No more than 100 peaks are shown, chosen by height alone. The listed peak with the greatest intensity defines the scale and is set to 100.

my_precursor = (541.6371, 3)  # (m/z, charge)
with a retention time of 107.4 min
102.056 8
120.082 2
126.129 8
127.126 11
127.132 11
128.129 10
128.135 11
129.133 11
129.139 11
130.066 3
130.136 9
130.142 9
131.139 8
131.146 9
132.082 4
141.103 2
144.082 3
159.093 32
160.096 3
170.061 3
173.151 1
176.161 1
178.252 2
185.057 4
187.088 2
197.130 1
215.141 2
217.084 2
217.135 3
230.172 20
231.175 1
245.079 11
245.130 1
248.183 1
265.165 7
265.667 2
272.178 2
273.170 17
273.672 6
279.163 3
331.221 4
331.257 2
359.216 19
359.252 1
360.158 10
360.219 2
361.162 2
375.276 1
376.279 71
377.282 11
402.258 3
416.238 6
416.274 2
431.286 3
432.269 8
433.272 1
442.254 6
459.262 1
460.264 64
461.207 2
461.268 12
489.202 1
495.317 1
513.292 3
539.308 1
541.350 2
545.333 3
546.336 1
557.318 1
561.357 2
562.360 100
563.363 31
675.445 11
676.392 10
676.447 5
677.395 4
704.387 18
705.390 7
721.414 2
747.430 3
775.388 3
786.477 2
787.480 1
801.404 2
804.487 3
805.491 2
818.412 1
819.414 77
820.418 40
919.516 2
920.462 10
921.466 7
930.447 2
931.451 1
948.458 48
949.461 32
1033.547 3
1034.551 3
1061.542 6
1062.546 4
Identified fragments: 376.279 (y(1) +K(tmt)), 562.360 (y(2) +W), 675.445 (y(3) +L), 804.487 (y(4) +E), 919.516 (y(5) +D), 359.216 (b(1) +(tmt)-E), 460.264 (b(2) +T), 557.318 (b(3) +P), 704.387 (b(4) +F), 819.414 (b(5) +D), 948.458 (b(6) +E), 1061.542 (b(7) +L), 359.252 (y(1)-NH3), 545.333 (y(2)-NH3), 273.170 (y(2)-NH3++), 786.477 (y(4)-H2O), 442.254 (b(2)-H2O), 539.308 (b(3)-H2O), 801.404 (b(5)-H2O), 930.447 (b(6)-H2O), 331.221 (a(1)), 432.269 (a(2)), 676.392 (a(4)), 920.462 (a(6)), 1033.547 (a(7)), 217.084 (internal DE-CO), 217.135 (internal PF-CO), 245.079 (internal DE), 245.130 (internal PF), 360.158 (internal PFD), 461.207 (internal TPFD), 489.202 (internal PFDE), 102.056 (E immonium), 120.082 (F immonium), 159.093 (W immonium), 230.172 (intact tag), 126.129 (tag reporter), 127.126 (tag reporter), 127.132 (tag reporter), 128.129 (tag reporter), 128.135 (tag reporter), 129.133 (tag reporter), 129.139 (tag reporter), 130.136 (tag reporter), 130.142 (tag reporter), 131.139 (tag reporter), 131.146 (tag reporter), 160.096 (W immonium isotope), 231.175 (intact tag isotope), 273.672 (y(2)-NH3++ isotope), 360.219 (b(1) isotope), 361.162 (internal PFD isotope), 377.282 (y(1) isotope), 433.272 (a(2) isotope), 461.268 (b(2) isotope), 546.336 (y(2)-NH3 isotope), 563.363 (y(2) isotope), 676.447 (y(3) isotope), 677.395 (a(4) isotope), 705.390 (b(4) isotope), 787.480 (y(4)-H2O isotope), 805.491 (y(4) isotope), 820.418 (b(5) isotope), 921.466 (a(6) isotope), 931.451 (b(6)-H2O isotope), 949.461 (b(6) isotope), 1034.551 (a(7) isotope), 1062.546 (b(7) isotope)
Best candidate: (tmt)-ETPFDELWK(tmt)
ID confidence: 0.99
Mods: a TMT 6/10/11-plex tag on the N-terminus and a TMT 6/10/11-plex tag on K9; Elemental formula: C71[13C]8H117N13[15N]2O21; Precursor mass error: +8.4 ppm; Matched intensity: 92%; Bond coverage: 8 of 8; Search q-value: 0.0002; Protein match: Radical SAM domain protein (Dhaf_3350, B8G2L8); Taxon: Desulfitobacterium hafniense; Neutral mass: 1621.889 Da; Residues whose order the peaks leave open: none

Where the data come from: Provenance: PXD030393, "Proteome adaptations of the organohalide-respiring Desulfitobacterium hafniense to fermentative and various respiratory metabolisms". The biological material was derived from Desulfitobacterium hafniense DCB-2. Sample details: strain: DCB-2; material: cells; extract: OFF-Gel peptide fraction; fraction: 01. Peptides were produced with trypsin as the protease. The peptide ions were fragmented by HCD; the mass spectrometer was Orbitrap Fusion Lumos.